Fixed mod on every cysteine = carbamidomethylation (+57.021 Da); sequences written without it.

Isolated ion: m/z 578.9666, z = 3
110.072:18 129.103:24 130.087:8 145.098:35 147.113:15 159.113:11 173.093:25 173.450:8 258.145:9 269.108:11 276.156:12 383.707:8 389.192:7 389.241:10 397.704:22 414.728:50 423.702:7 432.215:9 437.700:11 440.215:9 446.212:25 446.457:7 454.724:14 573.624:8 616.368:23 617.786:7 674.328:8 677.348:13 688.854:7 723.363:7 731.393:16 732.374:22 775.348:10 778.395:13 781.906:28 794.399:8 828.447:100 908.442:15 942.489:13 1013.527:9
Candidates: {"TAVSGKVENATSGSEVAK": "good, 90%"}
Calculated mass: 1733.8796 Da
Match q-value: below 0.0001
Precursor neutral mass: 1733.878 Da
Fragment matches: 147.113 (y1+); 159.113 (y3++); 677.348 (y7+); 778.395 (y8+); 688.854 (y14++); 732.374 (y15++); 781.906 (y16++); 173.093 (b2+); 129.103 (y1-H2O+); 130.087 (y1-NH3+); 258.145 (y5-H2O++); 723.363 (y15-H2O++); 145.098 (a2+)
Likely also present: HMKPTQANPDGGIIEK/3 at m/z 579.30, with 269.108 (b2+); 276.156 (y2+); 389.241 (y3+); 616.368 (y6+); 731.393 (y7+); 794.399 (b7+); 828.447 (y8+); 908.442 (b8+); 942.489 (y9+); 1013.527 (y10+)

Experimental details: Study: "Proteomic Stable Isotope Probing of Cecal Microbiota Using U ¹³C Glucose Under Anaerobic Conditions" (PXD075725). Sample details: organism: mouse cecal microbiota; treatment: 100% U-13C glucose labelling; medium: deoxygenated M9 medium with 0.3 g/L sodium thioglycolate; setting: anaerobic incubation. Digest: trypsin. Instrument and fragmentation method: Orbitrap Fusion Lumos, HCD.